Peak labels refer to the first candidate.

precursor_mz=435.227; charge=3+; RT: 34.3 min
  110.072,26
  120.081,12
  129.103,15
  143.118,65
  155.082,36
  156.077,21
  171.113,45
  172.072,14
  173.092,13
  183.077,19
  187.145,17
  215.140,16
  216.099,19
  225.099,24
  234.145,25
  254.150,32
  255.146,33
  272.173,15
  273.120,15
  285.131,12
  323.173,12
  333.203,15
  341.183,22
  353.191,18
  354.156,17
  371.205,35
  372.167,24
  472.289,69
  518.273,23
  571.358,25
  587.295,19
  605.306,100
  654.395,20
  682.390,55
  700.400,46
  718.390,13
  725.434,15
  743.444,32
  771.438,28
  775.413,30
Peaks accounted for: 234.145 (y(2)), 371.205 (y(3)), 518.273 (y(4)), 605.306 (y(5)), 718.390 (y(6)), 775.413 (y(7)), 129.103 (y(1)-H2O), 353.191 (y(3)-H2O), 587.295 (y(5)-H2O), 183.077 (b(2)-H2O), 173.092 (a(2)), 273.120 (int TNG), 354.156 (int SFH-H2O), 372.167 (int SFH), 110.072 (Imm-H), 120.081 (Imm-F)
Ranking:
1. EALTNGLSFHSK (prob. 99%)
Molecular formula: C57H90N16O19
Monoisotopic mass: 1302.6568 Da
Protein match: Autism susceptibility gene 2 protein (AUTS2, Q8WXX7)
Protein positions: 127-138
Protein's organism: Homo sapiens
Neutral mass: 1302.659 Da

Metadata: Sample origin: Homo sapiens. Proteolytic enzyme: trypsin. Peptides were fragmented with HCD.